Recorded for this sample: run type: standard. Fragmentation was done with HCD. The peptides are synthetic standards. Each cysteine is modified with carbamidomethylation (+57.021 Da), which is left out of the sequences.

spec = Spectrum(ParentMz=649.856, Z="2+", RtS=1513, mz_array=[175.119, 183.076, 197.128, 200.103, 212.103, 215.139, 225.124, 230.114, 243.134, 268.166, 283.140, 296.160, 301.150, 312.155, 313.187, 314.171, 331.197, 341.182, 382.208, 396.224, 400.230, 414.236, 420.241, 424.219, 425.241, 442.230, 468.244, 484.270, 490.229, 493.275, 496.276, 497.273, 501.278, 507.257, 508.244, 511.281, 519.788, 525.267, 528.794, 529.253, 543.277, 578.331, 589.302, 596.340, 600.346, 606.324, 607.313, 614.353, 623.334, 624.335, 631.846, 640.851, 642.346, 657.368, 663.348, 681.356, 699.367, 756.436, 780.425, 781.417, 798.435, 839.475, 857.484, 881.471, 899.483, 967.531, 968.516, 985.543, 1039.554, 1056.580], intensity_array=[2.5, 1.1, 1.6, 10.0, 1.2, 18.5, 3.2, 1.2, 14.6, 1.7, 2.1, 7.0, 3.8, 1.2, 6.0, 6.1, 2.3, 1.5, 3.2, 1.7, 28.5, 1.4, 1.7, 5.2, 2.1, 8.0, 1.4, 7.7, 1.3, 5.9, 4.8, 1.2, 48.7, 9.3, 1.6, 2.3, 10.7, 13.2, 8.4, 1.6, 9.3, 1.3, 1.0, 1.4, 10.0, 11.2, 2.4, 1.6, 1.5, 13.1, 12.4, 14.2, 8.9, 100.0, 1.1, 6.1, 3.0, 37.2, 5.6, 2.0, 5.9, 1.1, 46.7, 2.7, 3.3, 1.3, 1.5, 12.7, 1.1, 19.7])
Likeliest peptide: EIAQTVGVTPQR
Probability correct: 0.99
Modifications: none | Elemental formula: C55H95N17O19 | Explained intensity: 88% | Bonds covered: 9 of 11 | Residues whose order the peaks leave open: E1-I2, P10-Q11
Peaks accounted for:
  175.119 y1
  400.230 y3
  501.278 y4
  600.346 y5
  657.368 y6
  756.436 y7
  857.484 y8
  985.543 y9
  493.275 y9²⁺
  1056.580 y10
  528.794 y10²⁺
  243.134 b2
  314.171 b3
  442.230 b4
  543.277 b5
  642.346 b6
  699.367 b7
  798.435 b8
  899.483 b9
  839.475 y8-H2O
  420.241 y8-H2O²⁺
  967.531 y9-H2O
  968.516 y9-NH3
  484.270 y9-H2O²⁺
  1039.554 y10-NH3
  519.788 y10-H2O²⁺
  225.124 b2-H2O
  296.160 b3-H2O
  424.219 b4-H2O
  525.267 b5-H2O
  624.335 b6-H2O
  681.356 b7-H2O
  780.425 b8-H2O
  781.417 b8-NH3
  881.471 b9-H2O
  215.139 a2
  414.236 a4
  614.353 a6
  640.851 p-H2O²⁺
  200.103 AQ internal
  212.103 QT-H2O internal
  230.114 QT internal
  283.140 AQT-H2O internal
  301.150 AQT internal
  313.187 IAQ internal